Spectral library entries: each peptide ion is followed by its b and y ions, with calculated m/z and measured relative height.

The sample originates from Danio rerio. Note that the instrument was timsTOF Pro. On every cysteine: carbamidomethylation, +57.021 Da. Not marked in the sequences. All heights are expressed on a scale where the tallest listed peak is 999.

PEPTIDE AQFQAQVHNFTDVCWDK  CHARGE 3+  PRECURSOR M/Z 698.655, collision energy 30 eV
347.171 400 b3
411.676 999 y6^2
448.219 325 y3
546.267 524 b5
586.286 262 b10^2
608.250 624 y4
694.323 861 b12^2
707.318 125 y5
710.819 649 y11^2
774.849 562 y12^2
810.367 937 y13^2
822.345 112 y6
874.396 524 y14^2
947.931 687 y15^2
1070.461 699 y8
1321.563 112 y10
1548.690 112 y12

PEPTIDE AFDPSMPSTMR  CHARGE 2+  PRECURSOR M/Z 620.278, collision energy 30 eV
219.113 63 b2
306.159 46 y2
334.140 246 b3
431.193 41 b4
494.239 22 y4
518.225 20 b5
591.292 999 y5
649.265 146 b6
722.332 141 y6
809.364 200 y7
906.417 387 y8
1021.444 115 y9
1168.513 57 y10

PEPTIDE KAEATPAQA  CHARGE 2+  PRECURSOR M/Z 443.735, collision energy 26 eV
218.114 29 y2
289.151 44 y3
329.182 69 b3
386.203 44 y4
400.219 157 b4
487.251 57 y5
501.267 999 b5
598.320 80 b6
669.357 493 b7
797.415 40 b8

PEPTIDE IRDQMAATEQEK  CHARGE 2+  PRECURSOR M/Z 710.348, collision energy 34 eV
270.192 573 b2
276.155 466 y2
385.219 493 b3
404.214 826 y3
513.278 906 b4
533.257 400 y4
634.304 426 y5
644.318 240 b5
705.341 480 y6
715.356 586 b6
776.378 453 y7
786.393 999 b7
887.440 253 b8
907.419 280 y8
1016.483 120 b9
1035.478 120 y9
1144.542 120 b10
1273.584 120 b11

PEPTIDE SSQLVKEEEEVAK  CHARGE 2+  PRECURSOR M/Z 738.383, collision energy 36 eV
218.150 408 y2
303.130 168 b3
317.218 66 y3
416.214 999 b4
446.261 262 y4
515.282 262 b5
575.304 153 y5
704.346 328 y6
772.420 153 b7
833.389 277 y7
901.463 160 b8
961.484 416 y8
1030.505 182 b9
1060.552 73 y9
1159.548 335 b10
1258.616 255 b11
1329.653 66 b12

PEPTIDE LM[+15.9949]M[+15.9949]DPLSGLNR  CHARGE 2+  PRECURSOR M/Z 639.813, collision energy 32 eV
261.127 352 b2
289.162 480 y2
402.246 184 y3
408.162 80 b3
459.267 360 y4
523.189 607 b4
546.299 272 y5
620.242 248 b5
659.383 448 y6
733.326 144 b6
756.436 999 y7
820.358 416 b7
871.463 328 y8
877.379 328 b8
1018.499 336 y9
1165.534 96 y10

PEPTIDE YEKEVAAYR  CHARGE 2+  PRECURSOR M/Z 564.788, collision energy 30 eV
293.113 90 b2
338.182 86 y2
409.219 269 y3
421.208 64 b3
480.257 589 y4
550.251 202 b4
579.325 923 y5
649.319 44 b5
708.367 999 y6
720.356 52 b6
791.393 83 b7
836.462 550 y7
954.457 40 b8
965.505 134 y8

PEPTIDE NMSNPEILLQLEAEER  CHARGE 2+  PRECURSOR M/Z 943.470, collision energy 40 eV
246.091 859 b2
304.162 286 y2
333.123 755 b3
433.204 349 y3
447.166 803 b4
504.241 489 y4
544.218 293 b5
633.284 503 y5
673.261 412 b6
746.368 999 y6
786.345 140 b7
874.427 377 y7
899.429 70 b8
987.511 377 y8
1012.513 70 b9
1100.595 70 y9
1140.572 140 b10
1213.679 161 y10
1253.656 154 b11
1342.721 63 y11
1439.774 133 y12

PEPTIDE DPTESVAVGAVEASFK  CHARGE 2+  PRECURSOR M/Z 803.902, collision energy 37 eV
381.213 655 y3
443.177 573 b4
452.250 999 y4
530.209 819 b5
581.293 508 y5
629.278 147 b6
680.361 655 y6
700.315 606 b7
751.398 819 y7
799.383 622 b8
808.420 786 y8
907.488 197 y9
927.442 459 b10
978.525 934 y10
1077.594 557 y11
1155.553 180 b12
1164.626 360 y12